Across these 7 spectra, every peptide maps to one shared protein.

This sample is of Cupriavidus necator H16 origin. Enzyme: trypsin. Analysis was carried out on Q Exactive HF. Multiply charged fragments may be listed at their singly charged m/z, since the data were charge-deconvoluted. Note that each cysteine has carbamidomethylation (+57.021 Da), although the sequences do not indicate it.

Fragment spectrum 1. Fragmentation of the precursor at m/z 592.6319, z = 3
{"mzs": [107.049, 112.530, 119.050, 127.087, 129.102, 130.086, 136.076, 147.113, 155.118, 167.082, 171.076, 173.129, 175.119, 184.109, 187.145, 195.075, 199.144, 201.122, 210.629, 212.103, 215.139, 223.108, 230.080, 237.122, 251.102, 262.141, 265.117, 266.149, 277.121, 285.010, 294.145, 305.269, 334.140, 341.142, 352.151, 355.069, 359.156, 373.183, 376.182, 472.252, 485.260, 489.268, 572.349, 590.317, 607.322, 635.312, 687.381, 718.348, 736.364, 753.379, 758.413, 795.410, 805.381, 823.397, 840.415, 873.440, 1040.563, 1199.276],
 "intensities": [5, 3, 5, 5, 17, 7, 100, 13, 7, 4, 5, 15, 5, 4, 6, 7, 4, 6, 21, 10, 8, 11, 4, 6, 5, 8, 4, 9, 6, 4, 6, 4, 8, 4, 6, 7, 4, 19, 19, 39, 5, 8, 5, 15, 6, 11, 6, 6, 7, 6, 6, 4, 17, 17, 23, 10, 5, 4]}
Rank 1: RTDVYTSLSYTLNDK (firm)
Labelled peaks:
| m/z | ion |
|---|---|
| 147.113 | y1 |
| 262.141 | y2 |
| 376.182 | y3 |
| 489.268 | y4 |
| 590.317 | y5 |
| 753.379 | y6 |
| 840.415 | y7 |
| 373.183 | b3 |
| 472.252 | b4 |
| 635.312 | b5 |
| 736.364 | b6 |
| 823.397 | b7 |
| 129.102 | y1-H2O |
| 130.086 | y1-NH3 |
| 359.156 | y3-NH3 |
| 718.348 | b6-H2O |
| 805.381 | b7-H2O |
| 607.322 | a5 |
| 173.129 | int(SL-CO) |
| 187.145 | int(TL-CO) |
| 201.122 | int(SL) |
| 215.139 | int(TL) |
| 223.108 | int(SY-CO) |
| 237.122 | int(YT-CO) |
| 251.102 | int(SY) |
| 265.117 | int(YT) |
| 334.140 | int(YTS-H2O) |
| 352.151 | int(YTS) |
| 136.076 | Y immonium |

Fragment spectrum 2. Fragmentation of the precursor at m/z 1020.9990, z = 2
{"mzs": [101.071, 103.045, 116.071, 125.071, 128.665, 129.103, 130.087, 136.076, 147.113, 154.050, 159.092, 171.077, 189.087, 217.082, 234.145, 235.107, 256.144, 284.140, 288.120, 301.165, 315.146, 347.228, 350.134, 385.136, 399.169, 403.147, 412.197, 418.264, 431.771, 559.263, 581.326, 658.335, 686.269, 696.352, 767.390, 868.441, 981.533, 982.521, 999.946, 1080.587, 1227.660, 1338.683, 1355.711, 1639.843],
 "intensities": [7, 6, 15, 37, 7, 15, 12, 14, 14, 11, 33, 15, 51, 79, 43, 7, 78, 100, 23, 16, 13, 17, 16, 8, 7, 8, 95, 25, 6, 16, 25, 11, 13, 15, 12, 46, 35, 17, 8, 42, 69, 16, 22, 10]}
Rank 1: SEADPWQFVITADYALSK (firm)
Labelled peaks:
| m/z | ion |
|---|---|
| 147.113 | y1 |
| 234.145 | y2 |
| 347.228 | y3 |
| 418.264 | y4 |
| 581.326 | y5 |
| 696.352 | y6 |
| 767.390 | y7 |
| 868.441 | y8 |
| 981.533 | y9 |
| 1080.587 | y10 |
| 1227.660 | y11 |
| 1355.711 | y12 |
| 217.082 | b2 |
| 288.120 | b3 |
| 403.147 | b4 |
| 686.269 | b6 |
| 129.103 | y1-H2O |
| 130.087 | y1-NH3 |
| 1338.683 | y12-NH3 |
| 385.136 | b4-H2O |
| 189.087 | a2 |
| 235.107 | int(YA) |
| 256.144 | int(PW-CO) |
| 284.140 | int(PW) |
| 315.146 | int(WQ) |
| 350.134 | int(ADY) |
| 399.169 | int(DPW) |
| 412.197 | int(PWQ) |
| 559.263 | int(PWQF) |
| 658.335 | int(PWQFV) |
| 101.071 | Q immonium |
| 136.076 | Y immonium |
| 159.092 | W immonium |

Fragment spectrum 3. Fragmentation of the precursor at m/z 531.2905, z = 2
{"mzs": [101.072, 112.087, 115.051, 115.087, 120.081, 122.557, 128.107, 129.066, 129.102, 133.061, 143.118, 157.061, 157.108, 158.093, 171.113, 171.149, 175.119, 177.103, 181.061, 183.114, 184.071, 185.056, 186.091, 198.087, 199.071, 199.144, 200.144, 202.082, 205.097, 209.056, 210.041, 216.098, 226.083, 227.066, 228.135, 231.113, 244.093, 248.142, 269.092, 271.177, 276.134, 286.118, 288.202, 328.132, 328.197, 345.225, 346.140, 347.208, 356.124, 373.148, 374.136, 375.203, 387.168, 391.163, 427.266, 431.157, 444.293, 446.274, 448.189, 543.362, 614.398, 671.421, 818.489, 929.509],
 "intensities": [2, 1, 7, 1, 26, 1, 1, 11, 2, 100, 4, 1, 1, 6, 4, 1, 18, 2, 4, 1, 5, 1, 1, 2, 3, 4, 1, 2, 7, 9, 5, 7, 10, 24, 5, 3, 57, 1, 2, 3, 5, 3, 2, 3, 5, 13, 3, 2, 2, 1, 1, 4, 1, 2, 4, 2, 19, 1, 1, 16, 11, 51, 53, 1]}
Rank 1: DQFGAVVGLR (firm)
Labelled peaks:
| m/z | ion |
|---|---|
| 175.119 | y1 |
| 288.202 | y2 |
| 345.225 | y3 |
| 444.293 | y4 |
| 543.362 | y5 |
| 614.398 | y6 |
| 671.421 | y7 |
| 818.489 | y8 |
| 244.093 | b2 |
| 391.163 | b3 |
| 157.108 | y1-H2O |
| 158.093 | y1-NH3 |
| 271.177 | y2-NH3 |
| 328.197 | y3-NH3 |
| 427.266 | y4-NH3 |
| 226.083 | b2-H2O |
| 227.066 | b2-NH3 |
| 373.148 | b3-H2O |
| 374.136 | b3-NH3 |
| 431.157 | b4-NH3 |
| 216.098 | a2 |
| 129.066 | int(GA) |
| 143.118 | int(AV-CO) |
| 171.113 | int(AV) |
| 171.149 | int(VV-CO) |
| 177.103 | int(FG-CO) |
| 199.144 | int(VV) |
| 205.097 | int(FG) |
| 228.135 | int(GAV) |
| 248.142 | int(QF-CO) |
| 276.134 | int(QF) |
| 375.203 | int(FGAV) |
| 101.072 | Q immonium |
| 112.087 | R-NH3 immonium |
| 120.081 | F immonium |

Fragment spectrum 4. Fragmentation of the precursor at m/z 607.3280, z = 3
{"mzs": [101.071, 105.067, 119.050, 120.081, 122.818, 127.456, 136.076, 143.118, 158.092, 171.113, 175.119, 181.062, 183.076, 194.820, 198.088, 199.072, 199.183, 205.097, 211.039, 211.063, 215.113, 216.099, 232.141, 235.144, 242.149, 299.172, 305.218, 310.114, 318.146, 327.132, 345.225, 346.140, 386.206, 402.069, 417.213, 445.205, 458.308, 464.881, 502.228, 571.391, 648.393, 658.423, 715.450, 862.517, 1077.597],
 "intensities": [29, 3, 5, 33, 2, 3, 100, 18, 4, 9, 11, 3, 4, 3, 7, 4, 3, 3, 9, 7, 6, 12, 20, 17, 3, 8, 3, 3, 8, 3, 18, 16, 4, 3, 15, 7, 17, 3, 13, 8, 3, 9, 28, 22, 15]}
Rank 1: (-17.03)-QAYVGLQSQFGSLLLGR (firm)
Labelled peaks:
| m/z | ion |
|---|---|
| 175.119 | y1 |
| 232.141 | y2 |
| 345.225 | y3 |
| 458.308 | y4 |
| 571.391 | y5 |
| 658.423 | y6 |
| 715.450 | y7 |
| 862.517 | y8 |
| 1077.597 | y10 |
| 183.076 | b2 |
| 346.140 | b3 |
| 445.205 | b4 |
| 502.228 | b5 |
| 158.092 | y1-NH3 |
| 215.113 | y2-NH3 |
| 318.146 | a3 |
| 417.213 | a4 |
| 143.118 | int(GL-CO) |
| 171.113 | int(GL) |
| 198.088 | int(QS-H2O) |
| 205.097 | int(FG) |
| 216.099 | int(QS) |
| 242.149 | int(LQ) |
| 299.172 | int(GLQ) |
| 386.206 | int(GLQS) |
| 101.071 | Q immonium |
| 120.081 | F immonium |
| 136.076 | Y immonium |

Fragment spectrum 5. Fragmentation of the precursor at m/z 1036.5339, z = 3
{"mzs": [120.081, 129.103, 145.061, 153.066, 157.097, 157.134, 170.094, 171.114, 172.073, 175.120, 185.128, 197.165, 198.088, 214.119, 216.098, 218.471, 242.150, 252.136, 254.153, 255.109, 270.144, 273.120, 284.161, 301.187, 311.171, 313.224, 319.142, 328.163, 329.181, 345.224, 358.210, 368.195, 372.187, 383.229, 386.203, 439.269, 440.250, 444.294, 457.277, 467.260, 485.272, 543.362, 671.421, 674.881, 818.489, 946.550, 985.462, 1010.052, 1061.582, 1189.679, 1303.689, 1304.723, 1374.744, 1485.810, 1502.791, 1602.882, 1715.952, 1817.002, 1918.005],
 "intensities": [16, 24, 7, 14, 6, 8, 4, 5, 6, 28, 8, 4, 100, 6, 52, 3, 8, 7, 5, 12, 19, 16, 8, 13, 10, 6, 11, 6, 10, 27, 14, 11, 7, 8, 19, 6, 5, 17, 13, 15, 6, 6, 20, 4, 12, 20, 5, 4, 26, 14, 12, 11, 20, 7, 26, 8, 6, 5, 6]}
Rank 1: GSALGVNGFNTATTTNVQANKDQFGAVVGLR (firm)
Labelled peaks:
| m/z | ion |
|---|---|
| 175.120 | y1 |
| 345.224 | y3 |
| 444.294 | y4 |
| 543.362 | y5 |
| 671.421 | y7 |
| 818.489 | y8 |
| 946.550 | y9 |
| 1061.582 | y10 |
| 1189.679 | y11 |
| 1303.689 | y12 |
| 1374.744 | y13 |
| 1502.791 | y14 |
| 1715.952 | y16 |
| 1817.002 | y17 |
| 1918.005 | y18 |
| 1010.052 | y19²⁺ |
| 145.061 | b2 |
| 216.098 | b3 |
| 329.181 | b4 |
| 386.203 | b5 |
| 485.272 | b6 |
| 1485.810 | y14-NH3 |
| 198.088 | b3-H2O |
| 311.171 | b4-H2O |
| 368.195 | b5-H2O |
| 467.260 | b6-H2O |
| 301.187 | a4 |
| 358.210 | a5 |
| 457.277 | a6 |
| 129.103 | int(GV-CO) |
| 157.097 | int(GV) |
| 157.134 | int(AL-CO) |
| 171.114 | int(LG) |
| 172.073 | int(NG) |
| 185.128 | int(AL) |
| 214.119 | int(VN) |
| 242.150 | int(ALG) |
| 319.142 | int(NGF) |
| 328.163 | int(GVNG) |
| 372.187 | int(KDQ) |
| 120.081 | F immonium |

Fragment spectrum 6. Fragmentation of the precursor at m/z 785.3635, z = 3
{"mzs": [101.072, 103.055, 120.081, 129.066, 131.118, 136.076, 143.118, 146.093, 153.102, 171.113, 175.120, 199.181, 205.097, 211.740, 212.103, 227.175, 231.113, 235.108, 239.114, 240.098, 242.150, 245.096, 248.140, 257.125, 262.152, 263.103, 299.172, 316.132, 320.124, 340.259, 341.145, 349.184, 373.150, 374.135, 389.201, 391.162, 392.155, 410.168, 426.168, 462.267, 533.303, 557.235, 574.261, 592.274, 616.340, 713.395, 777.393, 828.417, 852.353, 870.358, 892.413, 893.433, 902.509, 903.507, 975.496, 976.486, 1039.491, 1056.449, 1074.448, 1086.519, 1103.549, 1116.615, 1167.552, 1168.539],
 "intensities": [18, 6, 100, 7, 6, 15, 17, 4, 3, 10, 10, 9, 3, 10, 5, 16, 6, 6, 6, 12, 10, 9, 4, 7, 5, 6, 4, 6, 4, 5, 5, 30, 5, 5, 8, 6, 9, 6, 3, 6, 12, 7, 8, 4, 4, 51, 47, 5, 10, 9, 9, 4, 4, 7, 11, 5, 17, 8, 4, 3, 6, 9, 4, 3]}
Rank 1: QQTSFYDFGLQFDPM(+15.99)AISSR (firm)
Labelled peaks:
| m/z | ion |
|---|---|
| 175.120 | y1 |
| 262.152 | y2 |
| 349.184 | y3 |
| 462.267 | y4 |
| 533.303 | y5 |
| 777.393 | y7 |
| 389.201 | y7²⁺ |
| 892.413 | y8 |
| 1039.491 | y9 |
| 1167.552 | y10 |
| 257.125 | b2 |
| 592.274 | b5 |
| 870.358 | b7 |
| 1074.448 | b9 |
| 616.340 | y6-CH4SO |
| 713.395 | y7-CH4SO |
| 828.417 | y8-CH4SO |
| 975.496 | y9-CH4SO |
| 1103.549 | y10-CH4SO |
| 239.114 | b2-H2O |
| 240.098 | b2-NH3 |
| 341.145 | b3-NH3 |
| 574.261 | b5-H2O |
| 852.353 | b7-H2O |
| 1056.449 | b9-H2O |
| 101.072 | a1 |
| 143.118 | int(GL-CO) |
| 171.113 | int(GL) |
| 205.097 | int(FG) |
| 235.108 | int(SF) |
| 242.150 | int(LQ) |
| 245.096 | int(PM(+15.99)) |
| 263.103 | int(DF) |
| 299.172 | int(GLQ) |
| 316.132 | int(PM(+15.99)A) |
| 320.124 | int(DFG) |
| 391.162 | int(QFD) |
| 426.168 | int(FYD) |
| 120.081 | F immonium |
| 136.076 | Y immonium |

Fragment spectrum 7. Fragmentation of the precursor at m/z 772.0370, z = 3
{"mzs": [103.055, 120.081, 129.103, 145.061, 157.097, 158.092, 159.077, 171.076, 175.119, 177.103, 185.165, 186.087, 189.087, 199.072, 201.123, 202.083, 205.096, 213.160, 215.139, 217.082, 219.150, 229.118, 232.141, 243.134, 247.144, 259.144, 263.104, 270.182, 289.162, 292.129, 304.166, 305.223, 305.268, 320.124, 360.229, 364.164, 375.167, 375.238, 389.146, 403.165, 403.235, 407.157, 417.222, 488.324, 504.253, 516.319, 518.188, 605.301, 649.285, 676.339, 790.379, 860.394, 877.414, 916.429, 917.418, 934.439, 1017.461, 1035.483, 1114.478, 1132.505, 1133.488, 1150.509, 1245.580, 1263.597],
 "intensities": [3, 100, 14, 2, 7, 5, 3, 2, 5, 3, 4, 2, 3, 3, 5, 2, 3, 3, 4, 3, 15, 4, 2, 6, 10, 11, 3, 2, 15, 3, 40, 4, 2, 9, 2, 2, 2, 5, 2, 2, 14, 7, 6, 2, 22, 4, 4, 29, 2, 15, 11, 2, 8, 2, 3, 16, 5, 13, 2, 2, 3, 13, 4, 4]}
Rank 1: GVFVLESGFDLDTGSNATSQGGR (firm)
Labelled peaks:
| m/z | ion |
|---|---|
| 175.119 | y1 |
| 232.141 | y2 |
| 289.162 | y3 |
| 417.222 | y4 |
| 504.253 | y5 |
| 605.301 | y6 |
| 676.339 | y7 |
| 790.379 | y8 |
| 877.414 | y9 |
| 934.439 | y10 |
| 1035.483 | y11 |
| 1150.509 | y12 |
| 1263.597 | y13 |
| 157.097 | b2 |
| 304.166 | b3 |
| 403.235 | b4 |
| 516.319 | b5 |
| 158.092 | y1-NH3 |
| 860.394 | y9-NH3 |
| 916.429 | y10-H2O |
| 1132.505 | y12-H2O |
| 1133.488 | y12-NH3 |
| 1245.580 | y13-H2O |
| 129.103 | a2 |
| 375.238 | a4 |
| 488.324 | a5 |
| 145.061 | int(SG) |
| 159.077 | int(TG) |
| 171.076 | int(TS-H2O) |
| 177.103 | int(GF-CO) |
| 185.165 | int(VL-CO) |
| 186.087 | int(NA) |
| 189.087 | int(TS) |
| 199.072 | int(ES-H2O) |
| 201.123 | int(DL-CO) |
| 202.083 | int(SN) |
| 205.096 | int(GF) |
| 213.160 | int(VL) |
| 215.139 | int(LE-CO) |
| 217.082 | int(ES) |
| 219.150 | int(VF-CO) |
| 229.118 | int(DL) |
| 243.134 | int(LE) |
| 247.144 | int(VF) |
| 263.104 | int(FD) |
| 292.129 | int(SGF) |
| 320.124 | int(GFD) |
| 360.229 | int(FVL) |
| 407.157 | int(SGFD) |
| 120.081 | F immonium |

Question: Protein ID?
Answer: Porin (H16_A3402, Q0K6A1).

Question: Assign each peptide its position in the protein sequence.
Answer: GVFVLESGFDLDTGSNATSQGGR (95-117), QAYVGLQSQFGSLLLGR (122-138), QQTSFYDFGLQFDPMAISSR (139-158), SEADPWQFVITADYALSK (324-341), RTDVYTSLSYTLNDK (342-356), GSALGVNGFNTATTTNVQANKDQFGAVVGLR (357-387), DQFGAVVGLR (378-387).

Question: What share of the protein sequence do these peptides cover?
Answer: The peptides include 124 of the 390 residues of the protein (32%).